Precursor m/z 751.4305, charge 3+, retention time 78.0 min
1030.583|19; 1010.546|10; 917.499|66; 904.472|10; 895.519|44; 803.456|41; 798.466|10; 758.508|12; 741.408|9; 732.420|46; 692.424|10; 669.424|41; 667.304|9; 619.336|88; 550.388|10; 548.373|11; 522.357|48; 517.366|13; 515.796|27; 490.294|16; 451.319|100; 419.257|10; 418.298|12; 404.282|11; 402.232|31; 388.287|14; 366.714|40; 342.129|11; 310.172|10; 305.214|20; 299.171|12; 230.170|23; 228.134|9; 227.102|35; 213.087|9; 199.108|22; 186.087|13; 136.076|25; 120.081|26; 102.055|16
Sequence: (tmtpro)-NAELANLLVDPEFAK(tmtpro) [99%]
PTMs: a TMTpro tag on the N-terminus and a TMTpro tag on K15 | Precursor error: -0.6 ppm | Matched intensity: 72% | Backbone bonds with an ion: 13 of 14 | Protein match: 6-phosphogluconate dehydrogenase, decarboxylating 2 (PGD2, Q9FWA3) | Species: Arabidopsis thaliana | Precursor neutral mass: 2251.270 Da | Order not shown by the fragments: L8-V9
Peak identities:
1030.583|19 "b7"; 1010.546|10 "y6"; 917.499|66 "b6"; 904.472|10 "none"; 895.519|44 "y5"; 803.456|41 "b5"; 798.466|10 "y4"; 758.508|12 "none"; 741.408|9 "none"; 732.420|46 "b4"; 692.424|10 "none"; 669.424|41 "y3"; 667.304|9 "none"; 619.336|88 "b3"; 550.388|10 "none"; 548.373|11 "none"; 522.357|48 "y2"; 517.366|13 "none"; 515.796|27 "none"; 490.294|16 "b2"; 451.319|100 "y1"; 419.257|10 "b1"; 418.298|12 "none"; 404.282|11 "none"; 402.232|31 "none"; 388.287|14 "none"; 366.714|40 "none"; 342.129|11 "int(DPE)"; 310.172|10 "none"; 305.214|20 "intact tag"; 299.171|12 "int(LAN)"; 230.170|23 "none"; 228.134|9 "int(NL)"; 227.102|35 "int(PE)"; 213.087|9 "int(DP)"; 199.108|22 "int(PE-CO)"; 186.087|13 "int(AN)"; 136.076|25 "none"; 120.081|26 "immonium F"; 102.055|16 "immonium E"

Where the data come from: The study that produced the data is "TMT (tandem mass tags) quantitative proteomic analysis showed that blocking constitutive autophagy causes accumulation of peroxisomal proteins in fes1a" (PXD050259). Sample: Arabidopsis thaliana. Protease: trypsin. Fragmentation by HCD; spectra measured on Q Exactive HF.